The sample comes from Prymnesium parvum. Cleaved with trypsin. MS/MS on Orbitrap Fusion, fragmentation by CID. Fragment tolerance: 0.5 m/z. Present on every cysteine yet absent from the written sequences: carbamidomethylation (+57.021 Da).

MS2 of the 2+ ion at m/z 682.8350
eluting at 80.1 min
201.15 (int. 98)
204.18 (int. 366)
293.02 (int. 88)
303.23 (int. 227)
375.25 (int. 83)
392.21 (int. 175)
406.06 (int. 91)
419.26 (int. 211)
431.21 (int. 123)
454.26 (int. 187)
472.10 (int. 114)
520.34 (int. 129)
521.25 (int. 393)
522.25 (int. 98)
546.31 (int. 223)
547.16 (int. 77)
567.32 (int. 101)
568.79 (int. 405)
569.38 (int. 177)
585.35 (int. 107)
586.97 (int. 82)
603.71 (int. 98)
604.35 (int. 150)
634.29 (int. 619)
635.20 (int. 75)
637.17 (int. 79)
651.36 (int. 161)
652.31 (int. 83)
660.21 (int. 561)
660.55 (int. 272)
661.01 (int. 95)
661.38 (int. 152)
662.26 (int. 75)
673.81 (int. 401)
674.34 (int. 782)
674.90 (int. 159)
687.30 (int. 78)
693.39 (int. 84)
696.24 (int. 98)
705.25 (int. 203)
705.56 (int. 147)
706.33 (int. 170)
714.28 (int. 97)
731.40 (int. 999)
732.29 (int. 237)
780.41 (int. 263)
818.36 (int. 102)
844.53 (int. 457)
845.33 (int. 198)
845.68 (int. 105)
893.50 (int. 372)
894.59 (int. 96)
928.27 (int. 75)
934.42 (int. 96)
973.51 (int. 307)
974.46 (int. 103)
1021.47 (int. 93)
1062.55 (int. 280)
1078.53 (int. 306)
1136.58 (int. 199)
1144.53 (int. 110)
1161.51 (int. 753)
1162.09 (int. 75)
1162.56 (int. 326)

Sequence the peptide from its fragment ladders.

Precursor m/z = 682.8350, charge = 2+, neutral mass = 1363.655 Da.

y series, read from the C-terminus, starting from water plus a proton (19.018):
y2 204.18: +185.16 = a gap consistent with A + N, or G + K/Q
y3 303.23: +99.05 = V
y4 431.21: +127.98 = K/Q
y5 546.31: +115.10 = D
y6 660.21: +113.90 = N
y7 731.40: +71.19 = A
y8 844.53: +113.13 = L/I
y9 973.51: +128.98 = E
y10 1136.58: +163.07 = Y
Remaining mass between the last y ion and MH+: 228.08 = a gap consistent with D + L/I, or E + V, or M + P, or N + N

b ladder, read from the N-terminal end, beginning with a proton (1.007):
b? 392.21: +391.20 = an unread stretch
b? 521.25: +129.04 = E
b? 634.29: +113.04 = L/I
b? 705.25: +70.96 = A
b? 934.42: +229.17 = a gap consistent with D + N, or K/Q + T
b? 1062.55: +128.13 = K/Q
b? 1161.51: +98.96 = V
Step from the last b ion to MH+ less water: 185.14 = a gap consistent with A + N, or G + K/Q

So far the sequence reads <228.08>YELAND(K/Q)V<185.16>, with masses in place of the unread parts. L is written for L/I.

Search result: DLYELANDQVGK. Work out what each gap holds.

Gap 228.08 -> DL (228.111)
Gap 185.16 -> GK (185.116)
Peptide mass: 1363.662 Da (calculated).

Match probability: 99%
Fragment ions: a2+ 201.15, y2+ 204.18, y3+ 303.23, b3+ 392.21, y4+ 431.21, b4+ 521.25, b4+ iso1 522.25, y5+ 546.31, y5+ iso1 547.16, y10++ 568.79, b5+ 634.29, b5+ iso1 635.20, y6+ 660.21, parent-H2O++ 673.81, b6-H2O+ 687.30, b6+ 705.25, y7+ 731.40, y7+ iso1 732.29, y8+ 844.53, y8+ iso1 845.33, b8+ 934.42, y9+ 973.51, y9+ iso1 974.46, b9+ 1062.55, y10+ 1136.58, b10-NH3+ 1144.53, b10+ 1161.51